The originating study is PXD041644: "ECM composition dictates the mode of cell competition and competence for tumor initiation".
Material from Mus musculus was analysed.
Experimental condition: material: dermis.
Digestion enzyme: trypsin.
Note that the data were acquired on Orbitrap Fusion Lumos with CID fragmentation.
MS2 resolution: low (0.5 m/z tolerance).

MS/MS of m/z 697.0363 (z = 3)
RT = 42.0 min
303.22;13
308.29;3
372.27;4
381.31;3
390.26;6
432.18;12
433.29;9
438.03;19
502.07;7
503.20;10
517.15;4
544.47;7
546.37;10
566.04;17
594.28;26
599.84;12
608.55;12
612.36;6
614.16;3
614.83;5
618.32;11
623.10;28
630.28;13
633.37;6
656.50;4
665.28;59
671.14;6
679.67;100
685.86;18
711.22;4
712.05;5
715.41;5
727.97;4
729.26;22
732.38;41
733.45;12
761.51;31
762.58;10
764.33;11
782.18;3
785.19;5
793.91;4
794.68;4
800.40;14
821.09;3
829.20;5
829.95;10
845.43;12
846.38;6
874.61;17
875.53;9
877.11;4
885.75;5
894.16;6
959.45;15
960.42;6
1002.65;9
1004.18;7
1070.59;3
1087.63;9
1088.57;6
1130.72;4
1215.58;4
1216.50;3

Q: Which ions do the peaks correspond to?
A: 303.22 is y2, 432.18 is y3, 503.20 is y4, 618.32 is y5, 732.38 is y6, 845.43 is y7, 959.45 is y8, 1087.63 is y9, 544.47 is y9^2+, 1215.58 is y10, 608.55 is y10^2+, 665.28 is y11^2+, 729.26 is y12^2+, 546.37 is b2, 633.37 is b3, 761.51 is b4, 874.61 is b5, 438.03 is b5^2+, 1002.65 is b6, 1130.72 is b7, 566.04 is b7^2+, 623.10 is b8^2+, 679.67 is b9^2+, 793.91 is b11^2+, 894.16 is b13^2+, 715.41 is y6-17, 733.45 is y6 iso1, 762.58 is b4 iso1, 846.38 is y7 iso1, 875.53 is b5 iso1, 960.42 is y8 iso1, 1088.57 is y9 iso1, 1216.50 is y10 iso1

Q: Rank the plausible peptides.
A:
1. (+304.21)-QISQIQQNINDAEQR [99%]

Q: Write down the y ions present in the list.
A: y2, y3, y4, y5, y6, y7, y8, y9, y10, y11 and y12.

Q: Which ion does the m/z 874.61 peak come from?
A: The annotation at m/z 874.61 is b5, which stands for the first 5 residues (QISQI), charge 1+.

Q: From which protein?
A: Keratin, type II cytoskeletal 1 (Krt1, P04104), residues 426 to 440.

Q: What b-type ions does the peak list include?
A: b2, b3, b4, b5, b6, b7, b8, b9, b11 and b13.